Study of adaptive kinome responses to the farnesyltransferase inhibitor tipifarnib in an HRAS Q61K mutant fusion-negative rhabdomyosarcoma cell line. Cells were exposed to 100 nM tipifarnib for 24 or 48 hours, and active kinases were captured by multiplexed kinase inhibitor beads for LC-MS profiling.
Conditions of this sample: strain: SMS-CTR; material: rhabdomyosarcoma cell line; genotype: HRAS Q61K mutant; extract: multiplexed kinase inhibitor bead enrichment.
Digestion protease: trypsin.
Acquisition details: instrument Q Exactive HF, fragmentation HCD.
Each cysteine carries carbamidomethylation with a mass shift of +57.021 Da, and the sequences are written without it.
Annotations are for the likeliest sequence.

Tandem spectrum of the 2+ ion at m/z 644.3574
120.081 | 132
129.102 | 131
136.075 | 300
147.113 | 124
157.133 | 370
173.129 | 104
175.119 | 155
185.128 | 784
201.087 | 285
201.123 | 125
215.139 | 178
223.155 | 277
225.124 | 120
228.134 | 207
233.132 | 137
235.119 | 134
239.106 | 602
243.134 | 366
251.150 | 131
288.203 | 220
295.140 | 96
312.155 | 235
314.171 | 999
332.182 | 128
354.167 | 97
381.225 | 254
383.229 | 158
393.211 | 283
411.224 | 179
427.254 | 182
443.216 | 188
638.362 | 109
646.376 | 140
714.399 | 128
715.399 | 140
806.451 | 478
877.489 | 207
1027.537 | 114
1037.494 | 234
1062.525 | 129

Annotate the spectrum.
y1 +K 147.11; y3 +PH 381.23; y6 +SGL 638.36; y8 +PA 806.45; y9 +A 877.49; b3 +[Gln->pyro-Glu]-QVT 312.16; b4 +V 411.22; y1-H2O 129.10; b4-H2O 393.21; a4 383.23

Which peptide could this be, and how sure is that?
[Gln->pyro-Glu]-QVTVAPASGLPHK, very strong

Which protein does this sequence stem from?
Tyrosine-protein kinase ABL1 (ABL1, P00519), residues 821 to 833.

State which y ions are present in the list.
y1, y3, y6, y8 and y9.

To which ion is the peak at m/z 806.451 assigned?
The signal at m/z 806.451 corresponds to y8, namely the last 8 residues (PASGLPHK), charge 1+.